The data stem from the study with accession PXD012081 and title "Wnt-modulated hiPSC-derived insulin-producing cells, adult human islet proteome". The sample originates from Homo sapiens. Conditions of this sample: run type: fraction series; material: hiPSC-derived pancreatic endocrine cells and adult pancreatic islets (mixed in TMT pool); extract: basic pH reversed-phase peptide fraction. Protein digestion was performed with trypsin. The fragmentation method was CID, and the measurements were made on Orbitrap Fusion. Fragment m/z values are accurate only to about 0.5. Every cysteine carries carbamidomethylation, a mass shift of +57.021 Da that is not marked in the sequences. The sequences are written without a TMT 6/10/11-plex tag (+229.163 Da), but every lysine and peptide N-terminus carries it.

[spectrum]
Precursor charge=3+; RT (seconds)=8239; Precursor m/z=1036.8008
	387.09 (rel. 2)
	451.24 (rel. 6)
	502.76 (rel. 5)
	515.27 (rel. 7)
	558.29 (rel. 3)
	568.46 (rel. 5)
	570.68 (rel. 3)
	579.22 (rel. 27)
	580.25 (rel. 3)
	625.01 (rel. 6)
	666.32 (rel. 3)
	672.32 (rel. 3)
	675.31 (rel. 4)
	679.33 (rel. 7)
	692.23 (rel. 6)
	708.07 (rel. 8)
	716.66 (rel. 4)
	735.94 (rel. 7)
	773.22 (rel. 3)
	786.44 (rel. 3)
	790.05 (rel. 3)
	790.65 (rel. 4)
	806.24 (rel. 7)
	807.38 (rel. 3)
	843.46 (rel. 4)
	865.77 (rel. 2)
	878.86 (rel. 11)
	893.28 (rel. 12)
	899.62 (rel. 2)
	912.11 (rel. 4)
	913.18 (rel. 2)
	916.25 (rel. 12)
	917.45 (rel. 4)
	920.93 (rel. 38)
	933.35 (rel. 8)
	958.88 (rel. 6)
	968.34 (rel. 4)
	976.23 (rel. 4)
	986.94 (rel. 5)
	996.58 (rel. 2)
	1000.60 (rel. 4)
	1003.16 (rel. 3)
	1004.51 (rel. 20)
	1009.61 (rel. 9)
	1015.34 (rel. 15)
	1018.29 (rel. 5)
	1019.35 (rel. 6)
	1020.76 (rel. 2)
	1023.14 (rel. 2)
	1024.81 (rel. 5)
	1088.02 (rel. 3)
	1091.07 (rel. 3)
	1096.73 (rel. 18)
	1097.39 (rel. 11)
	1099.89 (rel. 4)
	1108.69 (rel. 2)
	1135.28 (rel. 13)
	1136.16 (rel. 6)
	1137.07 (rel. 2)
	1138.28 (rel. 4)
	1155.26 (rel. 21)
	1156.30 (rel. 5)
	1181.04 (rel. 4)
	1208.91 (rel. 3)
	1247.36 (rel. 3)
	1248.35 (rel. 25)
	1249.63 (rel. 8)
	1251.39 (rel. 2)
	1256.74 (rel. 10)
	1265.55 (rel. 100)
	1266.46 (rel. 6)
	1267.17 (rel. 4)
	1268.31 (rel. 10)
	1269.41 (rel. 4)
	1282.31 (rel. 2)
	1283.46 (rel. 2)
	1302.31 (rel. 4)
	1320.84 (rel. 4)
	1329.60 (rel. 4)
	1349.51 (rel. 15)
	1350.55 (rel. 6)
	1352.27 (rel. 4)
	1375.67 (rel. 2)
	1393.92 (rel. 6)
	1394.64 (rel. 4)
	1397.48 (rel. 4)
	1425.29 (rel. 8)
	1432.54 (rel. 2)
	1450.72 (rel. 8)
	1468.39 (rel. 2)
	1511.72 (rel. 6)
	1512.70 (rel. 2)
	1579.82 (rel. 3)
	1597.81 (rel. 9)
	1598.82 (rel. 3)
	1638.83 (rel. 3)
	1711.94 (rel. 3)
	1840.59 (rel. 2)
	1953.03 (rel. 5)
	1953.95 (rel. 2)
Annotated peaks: 451.24 -> y3+ +EM(ox)R, 579.22 -> y4+ +Q, 692.23 -> y5+ +I, 806.24 -> y6+ +N, 893.28 -> y7+ +S, 1155.26 -> y9+ +DM(ox), 1268.31 -> y10+ +I, 1397.48 -> y11+ +E, 1511.72 -> y12+ +N, 1375.67 -> y23++, 558.29 -> b3+ +EAQ, 672.32 -> b4+ +N, 773.22 -> b5+ +T, 933.35 -> b6+ +C, 1004.51 -> b7+ +A, 1135.28 -> b8+ +M, 1248.35 -> b9+ +L, 1349.51 -> b10+ +T, 1450.72 -> b11+ +T, 1597.81 -> b12+ +F, 1840.59 -> b14+ +NE, 920.93 -> b14++, 1208.91 -> b19++, 1265.55 -> b20++ +I, 1329.60 -> b21++ +Q, 1251.39 -> y10-NH3+, 916.25 -> b6-NH3+, 1432.54 -> b11-H2O+, 1256.74 -> b20-H2O++, 580.25 -> y4+ isotope, 807.38 -> y6+ isotope, 917.45 -> b6-NH3+ isotope, 1136.16 -> b8+ isotope, 1156.30 -> y9+ isotope, 1269.41 -> y10+ isotope, 1350.55 -> b10+ isotope, 1512.70 -> y12+ isotope, 1598.82 -> b12+ isotope
Likeliest peptide: EAQNTCAMLTTFNEIDM(ox)SNIQEM(ox)R - very strong
Modified residues: oxidation on M17 and oxidation on M23
Elemental formula: C123[13C]4H207N34[15N]O47S4
Calculated mass: 3107.3871 Da
Protein: Dihydrolipoyllysine-residue succinyltransferase component of 2-oxoglutarate dehydrogenase complex, mitochondrial (DLST, P36957)
Taxon: Homo sapiens
Precursor neutral mass: 3107.381 Da
Order not fixed by the main ion series: A2-Q3, D16-M17, E22-R24